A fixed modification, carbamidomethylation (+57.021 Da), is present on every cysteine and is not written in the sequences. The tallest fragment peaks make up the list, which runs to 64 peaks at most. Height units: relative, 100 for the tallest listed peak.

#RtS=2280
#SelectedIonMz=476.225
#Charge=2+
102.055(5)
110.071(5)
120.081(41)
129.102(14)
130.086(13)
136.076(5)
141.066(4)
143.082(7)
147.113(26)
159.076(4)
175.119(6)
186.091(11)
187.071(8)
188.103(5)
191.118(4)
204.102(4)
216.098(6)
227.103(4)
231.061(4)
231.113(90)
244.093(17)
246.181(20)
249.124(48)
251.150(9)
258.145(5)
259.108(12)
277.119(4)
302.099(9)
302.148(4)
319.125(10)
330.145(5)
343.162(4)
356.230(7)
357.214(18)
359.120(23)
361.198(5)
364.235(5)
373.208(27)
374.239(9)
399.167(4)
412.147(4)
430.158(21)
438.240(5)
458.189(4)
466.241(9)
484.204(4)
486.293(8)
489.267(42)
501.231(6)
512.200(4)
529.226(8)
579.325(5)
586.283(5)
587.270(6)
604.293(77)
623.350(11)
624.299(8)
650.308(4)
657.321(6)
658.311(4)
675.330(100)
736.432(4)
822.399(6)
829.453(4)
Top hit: EFADDQVK, 99%
Modified residues: none
Monoisotopic mass: 950.4345 Da
Share of listed intensity explained: 65%
Cleavages seen: 7 of 7
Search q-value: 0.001
Protein: Fatty acid-binding protein, muscle (g.19234, A0A1B6FBH7)
Position in protein: 141-148
Neutral mass: 950.435 Da
Interpreted peaks: 102.055 a1; 120.081 imm(F); 129.102 y1-H2O; 130.086 y1-NH3; 147.113 y1; 159.076 int(AD-CO); 187.071 int(AD); 231.061 int(DD); 244.093 int(DQ); 246.181 y2; 249.124 a2; 259.108 b2-H2O; 277.119 b2; 302.099 int(ADD); 330.145 b3-H2O; 343.162 int(DQV); 356.230 y3-H2O; 357.214 y3-NH3; 359.120 int(DDQ); 374.239 y3; 430.158 int(ADDQ); 458.189 int(DDQV); 489.267 y4; 586.283 y5-H2O; 587.270 y5-NH3; 604.293 y5; 657.321 y6-H2O; 658.311 y6-NH3; 675.330 y6; 822.399 y7
Probable second peptide in the scan: NTLHIPEK/2 at m/z 476.27, with 216.098 b2; 373.208 y3; 466.241 b4; 486.293 y4; 579.325 b5; 623.350 y5; 736.432 y6

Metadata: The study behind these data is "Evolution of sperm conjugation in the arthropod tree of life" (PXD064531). Sample details: organism: Cuerna striata; material: spermatostyles (pooled from several males); extract: SDS-PAGE gel slice, in-gel tryptic digest; fraction: gel slice 4. The sample was digested using trypsin. The measurements were made on Orbitrap Fusion Lumos.